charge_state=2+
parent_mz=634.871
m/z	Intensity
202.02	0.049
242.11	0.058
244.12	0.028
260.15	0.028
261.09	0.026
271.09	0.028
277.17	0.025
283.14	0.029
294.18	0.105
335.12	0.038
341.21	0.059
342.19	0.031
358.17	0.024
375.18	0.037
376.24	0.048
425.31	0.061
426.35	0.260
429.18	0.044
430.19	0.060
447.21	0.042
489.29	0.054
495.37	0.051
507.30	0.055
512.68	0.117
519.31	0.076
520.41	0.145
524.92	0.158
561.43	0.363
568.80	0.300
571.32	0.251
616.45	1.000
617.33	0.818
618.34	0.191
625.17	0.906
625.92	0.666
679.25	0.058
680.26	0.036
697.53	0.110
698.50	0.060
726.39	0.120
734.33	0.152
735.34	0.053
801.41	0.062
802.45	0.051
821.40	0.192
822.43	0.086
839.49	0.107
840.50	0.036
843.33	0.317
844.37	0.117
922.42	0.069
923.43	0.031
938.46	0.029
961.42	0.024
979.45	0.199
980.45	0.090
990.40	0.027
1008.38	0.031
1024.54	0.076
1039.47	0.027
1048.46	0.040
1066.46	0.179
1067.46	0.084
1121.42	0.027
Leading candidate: FPGQLNADLR(+6)K(+4) (confident)
Modifications: a heavy SILAC label on R10 and a SILAC label on K11 | Elemental formula: C50[13C]6H87[2H]4N17O16 | Theoretical neutral mass: 1267.7282 Da | Explained intensity: 29% | Residues the ladder does not order: G3-Q4, N6-D8, L9-K11
Assigned peaks:
| m/z | ion |
|---|---|
| 426.35 | y3 |
| 726.39 | y6 |
| 839.49 | y7 |
| 1024.54 | y9 |
| 512.68 | y9^2 |
| 561.43 | y10^2 |
| 430.19 | b4 |
| 843.33 | b8 |
| 821.40 | y7-H2O |
| 938.46 | b9-H2O |
| 625.92 | prec-H2O^2 |
| 822.43 | y7-H2O+i |
| 840.50 | y7+i |
| 844.37 | b8+i |

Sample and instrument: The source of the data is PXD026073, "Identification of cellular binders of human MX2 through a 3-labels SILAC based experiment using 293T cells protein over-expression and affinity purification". Source organism: Homo sapiens. The study searches for cellular proteins that bind the interferon-induced antiviral protein MX2 in human 293T cells. Tagged MX2, MX1, the MX2 R11-13A mutant, GFP or GFP fused to the MX2 amino-terminal domain, or empty vector were over-expressed in cells labelled by 3-plex SILAC, affinity purified, pooled and compared by binding protein ratios. Experimental condition: strain: 293T; material: cell lysate; extract: streptavidin affinity purification. Proteins were subjected to digestion with trypsin. Recorded on LTQ Orbitrap Velos. Expect fragment mass errors of up to 0.5 m/z.